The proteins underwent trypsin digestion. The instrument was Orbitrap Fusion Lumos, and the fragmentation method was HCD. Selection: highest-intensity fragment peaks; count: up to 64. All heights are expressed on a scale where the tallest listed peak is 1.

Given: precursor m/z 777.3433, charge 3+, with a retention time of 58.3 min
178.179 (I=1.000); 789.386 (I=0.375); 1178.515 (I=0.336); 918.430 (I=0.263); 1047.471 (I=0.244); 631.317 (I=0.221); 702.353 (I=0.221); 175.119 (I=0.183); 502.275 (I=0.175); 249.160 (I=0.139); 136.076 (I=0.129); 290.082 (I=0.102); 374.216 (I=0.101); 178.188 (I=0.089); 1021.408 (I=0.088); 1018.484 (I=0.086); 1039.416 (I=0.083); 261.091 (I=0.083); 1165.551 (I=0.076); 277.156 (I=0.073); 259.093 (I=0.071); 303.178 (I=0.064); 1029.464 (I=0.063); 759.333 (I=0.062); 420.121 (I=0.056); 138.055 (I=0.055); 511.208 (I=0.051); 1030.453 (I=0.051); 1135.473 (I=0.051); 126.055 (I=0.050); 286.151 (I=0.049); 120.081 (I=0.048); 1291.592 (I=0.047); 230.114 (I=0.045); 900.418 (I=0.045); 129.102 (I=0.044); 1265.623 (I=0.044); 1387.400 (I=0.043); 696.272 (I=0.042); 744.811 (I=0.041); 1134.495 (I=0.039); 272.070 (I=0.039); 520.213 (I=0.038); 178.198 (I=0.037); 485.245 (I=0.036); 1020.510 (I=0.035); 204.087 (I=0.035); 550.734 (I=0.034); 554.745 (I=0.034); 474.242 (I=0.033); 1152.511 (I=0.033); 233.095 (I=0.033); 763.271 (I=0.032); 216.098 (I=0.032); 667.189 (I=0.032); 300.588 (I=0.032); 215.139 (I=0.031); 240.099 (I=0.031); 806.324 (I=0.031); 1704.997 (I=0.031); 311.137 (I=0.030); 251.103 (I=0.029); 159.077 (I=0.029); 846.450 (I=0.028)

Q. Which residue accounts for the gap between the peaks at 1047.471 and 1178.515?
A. The spacing comes out at 131.044. That corresponds to methionine (M), residue mass 131.040.

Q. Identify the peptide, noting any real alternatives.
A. LYSC[Carbamidomethyl]GDQNTLMEESAEQAQR (0.99)

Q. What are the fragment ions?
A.
136.076 → Y immonium
159.077 → internal-SA
175.119 → y1
215.139 → internal-TL
216.098 → internal-NT
233.095 → internal-ME-CO
249.160 → a2
251.103 → internal-YS
259.093 → internal-EE
261.091 → internal-ME
277.156 → b2
286.151 → y2-NH3
303.178 → y2
374.216 → y3
420.121 → internal-SC[Carbamidomethyl]GD
485.245 → y4-NH3
502.275 → y4
631.317 → y5
696.272 → b6
702.353 → y6
789.386 → y7
900.418 → y8-H2O
918.430 → y8
1021.408 → b9-H2O
1029.464 → y9-H2O
1030.453 → y9-NH3
1039.416 → b9
1047.471 → y9
1134.495 → b10-H2O
1135.473 → b10-NH3
1152.511 → b10
1178.515 → y10
1291.592 → y11

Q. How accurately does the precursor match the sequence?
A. With a calculated m/z of 777.3390, the error comes to +5.6 ppm.